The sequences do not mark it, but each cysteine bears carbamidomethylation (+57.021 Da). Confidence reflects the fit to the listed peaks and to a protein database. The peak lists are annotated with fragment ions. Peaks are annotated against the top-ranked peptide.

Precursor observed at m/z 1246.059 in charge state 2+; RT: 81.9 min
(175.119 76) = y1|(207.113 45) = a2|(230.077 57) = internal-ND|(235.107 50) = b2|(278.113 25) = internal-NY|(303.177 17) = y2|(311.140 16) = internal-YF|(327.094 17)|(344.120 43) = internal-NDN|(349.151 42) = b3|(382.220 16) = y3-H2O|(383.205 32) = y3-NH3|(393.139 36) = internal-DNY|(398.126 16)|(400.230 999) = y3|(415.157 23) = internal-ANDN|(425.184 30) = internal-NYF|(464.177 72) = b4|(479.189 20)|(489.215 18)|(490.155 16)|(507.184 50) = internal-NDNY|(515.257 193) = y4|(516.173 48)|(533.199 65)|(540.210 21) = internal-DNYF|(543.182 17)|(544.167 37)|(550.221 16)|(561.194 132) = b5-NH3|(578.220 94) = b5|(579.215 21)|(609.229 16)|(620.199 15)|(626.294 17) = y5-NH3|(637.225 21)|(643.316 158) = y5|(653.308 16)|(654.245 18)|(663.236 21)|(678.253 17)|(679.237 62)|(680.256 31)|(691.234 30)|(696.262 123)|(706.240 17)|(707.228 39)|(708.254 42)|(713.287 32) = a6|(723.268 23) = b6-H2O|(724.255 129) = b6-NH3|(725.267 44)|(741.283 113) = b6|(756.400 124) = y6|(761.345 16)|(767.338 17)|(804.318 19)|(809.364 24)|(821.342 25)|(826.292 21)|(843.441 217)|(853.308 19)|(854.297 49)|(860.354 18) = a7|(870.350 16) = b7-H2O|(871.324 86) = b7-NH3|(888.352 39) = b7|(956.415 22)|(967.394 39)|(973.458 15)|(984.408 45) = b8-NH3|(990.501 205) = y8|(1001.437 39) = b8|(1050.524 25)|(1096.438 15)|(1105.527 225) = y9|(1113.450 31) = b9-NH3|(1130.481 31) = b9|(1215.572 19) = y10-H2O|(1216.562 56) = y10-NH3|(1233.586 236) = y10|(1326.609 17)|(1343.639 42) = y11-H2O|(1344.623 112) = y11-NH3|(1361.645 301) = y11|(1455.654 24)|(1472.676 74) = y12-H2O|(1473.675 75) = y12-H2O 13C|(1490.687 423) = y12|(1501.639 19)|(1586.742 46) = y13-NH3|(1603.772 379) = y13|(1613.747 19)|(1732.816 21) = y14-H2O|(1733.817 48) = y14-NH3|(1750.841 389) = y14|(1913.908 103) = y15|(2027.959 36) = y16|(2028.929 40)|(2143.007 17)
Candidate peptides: {"YANDNYFLEQQDFSLQDPQR": "99%"}
Modified residues: none
Elemental formula: C110H155N29O38
Calculated monoisotopic mass: 2490.1088 Da
Explained intensity: 80%
Backbone bonds with an ion: 17 of 19
Precursor neutral mass: 2490.103 Da
Stretches of unproven order: Y1-A2, F13-S14

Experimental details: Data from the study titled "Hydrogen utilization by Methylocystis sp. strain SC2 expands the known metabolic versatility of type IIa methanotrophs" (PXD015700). The biological source of the sample is Methylocystis hydrogenophila. Conditions of this sample: strain: SC2; material: cells. Proteins were subjected to digestion with trypsin. Instrument: Q Exactive.